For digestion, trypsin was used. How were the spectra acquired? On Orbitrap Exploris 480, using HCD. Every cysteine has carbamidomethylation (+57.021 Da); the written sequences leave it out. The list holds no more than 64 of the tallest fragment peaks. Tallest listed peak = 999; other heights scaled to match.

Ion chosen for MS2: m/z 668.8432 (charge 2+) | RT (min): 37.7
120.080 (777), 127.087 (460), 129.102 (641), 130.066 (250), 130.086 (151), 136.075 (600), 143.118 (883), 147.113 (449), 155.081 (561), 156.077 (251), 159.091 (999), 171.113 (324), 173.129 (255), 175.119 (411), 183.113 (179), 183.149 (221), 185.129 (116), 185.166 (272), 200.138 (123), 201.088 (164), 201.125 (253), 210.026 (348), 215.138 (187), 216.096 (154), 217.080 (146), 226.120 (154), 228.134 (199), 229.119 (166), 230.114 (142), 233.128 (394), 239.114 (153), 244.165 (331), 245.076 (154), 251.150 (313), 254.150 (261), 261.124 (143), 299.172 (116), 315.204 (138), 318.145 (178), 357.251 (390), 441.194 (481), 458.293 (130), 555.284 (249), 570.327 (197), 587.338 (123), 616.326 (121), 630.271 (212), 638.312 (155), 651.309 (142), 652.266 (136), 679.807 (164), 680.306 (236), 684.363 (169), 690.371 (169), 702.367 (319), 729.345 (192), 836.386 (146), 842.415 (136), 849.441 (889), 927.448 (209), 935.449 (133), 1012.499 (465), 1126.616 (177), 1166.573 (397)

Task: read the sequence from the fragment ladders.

The 2+ precursor ion, m/z 668.8432, has neutral mass 1335.672 Da.

y series, C-terminal end first, starting from the mass of water plus a proton (19.018):
y1 147.113: +128.095 = K
y3 357.251: +210.138 = a gap that could be L/I + P
y4 458.293: +101.042 = T
y5 587.338: +129.045 = E
y6 702.367: +115.029 = D
y7 849.441: +147.074 = F
y8 1012.499: +163.058 = Y
y10 1166.573: +154.074 = a gap that could be G + P
Intact peptide (MH+) less the final y ion: 170.11 = a gap that could be A + V, or G + L/I

b fragments, read from the N-terminus, starting with one proton (1.007):
b2 171.113: +170.106 = a gap that could be A + V, or G + L/I
b3 228.134: +57.021 = G

From b 228.134, y 1012.499 and the neutral mass: 97.05 = P

These steps get as far as <170.106>GPYFDET<210.138>K, leaving the gaps open.

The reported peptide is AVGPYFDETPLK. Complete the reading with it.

- AV: calculated 170.106, observed 170.106
- PL: calculated 210.137, observed 210.138
Peptide mass: 1335.671 Da (calculated).

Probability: 99%
Peak annotations: imm. F at 120.080, y1-H2O at 129.102, y1-NH3 at 130.086, imm. Y at 136.075, a2 at 143.118, y1 at 147.113, b2 at 171.113, a3 at 200.138, b3 at 228.134, internal-VGP at 254.150, internal-GPY at 318.145, y3 at 357.251, y4 at 458.293, y9²⁺ at 555.284, y5 at 587.338, internal-PYFDE at 652.266, y6-H2O at 684.363, y6 at 702.367, y7 at 849.441, y8 at 1012.499, y10 at 1166.573